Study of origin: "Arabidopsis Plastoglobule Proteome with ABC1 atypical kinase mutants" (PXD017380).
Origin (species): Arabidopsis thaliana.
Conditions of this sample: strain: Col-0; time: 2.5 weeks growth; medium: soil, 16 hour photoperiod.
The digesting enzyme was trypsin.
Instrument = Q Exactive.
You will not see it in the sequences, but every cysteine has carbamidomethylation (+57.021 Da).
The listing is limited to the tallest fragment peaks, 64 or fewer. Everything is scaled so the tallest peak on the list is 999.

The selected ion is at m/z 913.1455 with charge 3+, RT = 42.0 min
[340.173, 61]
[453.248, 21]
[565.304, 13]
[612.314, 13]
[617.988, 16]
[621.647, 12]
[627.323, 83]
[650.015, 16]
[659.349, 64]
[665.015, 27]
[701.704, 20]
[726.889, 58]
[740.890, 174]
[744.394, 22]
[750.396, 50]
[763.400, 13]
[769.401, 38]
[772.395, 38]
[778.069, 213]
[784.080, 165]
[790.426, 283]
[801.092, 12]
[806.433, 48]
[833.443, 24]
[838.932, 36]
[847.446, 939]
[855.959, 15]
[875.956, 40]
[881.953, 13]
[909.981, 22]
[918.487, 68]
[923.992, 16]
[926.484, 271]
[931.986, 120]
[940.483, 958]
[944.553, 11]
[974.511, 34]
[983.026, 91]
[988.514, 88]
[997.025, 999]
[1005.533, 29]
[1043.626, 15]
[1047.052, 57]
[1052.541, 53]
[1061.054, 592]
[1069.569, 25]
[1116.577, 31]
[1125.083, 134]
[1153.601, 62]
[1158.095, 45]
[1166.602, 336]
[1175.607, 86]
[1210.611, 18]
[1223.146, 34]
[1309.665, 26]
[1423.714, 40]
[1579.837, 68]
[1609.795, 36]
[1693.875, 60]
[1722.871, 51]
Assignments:
m/z 944.55: b8
m/z 1043.63: b9
m/z 659.35: b11++
m/z 740.89: b12++
m/z 1579.84: b13
m/z 790.43: b13++
m/z 1693.88: b14
m/z 847.45: b14++
m/z 940.48: b15++
m/z 997.03: b16++
m/z 1061.05: b17++
m/z 1125.08: b18++
m/z 1175.61: b19++
m/z 838.93: b14-NH3++
m/z 988.51: b16-NH3++
m/z 1052.54: b17-NH3++
m/z 1116.58: b18-NH3++
m/z 1166.60: b19-H2O++
m/z 1223.15: b20-H2O++
Call: NK[Dimethyl]PGVYTK[Dimethyl]VCNYVNWIQQTIAAN (fair)
Neutral mass: 2736.415 Da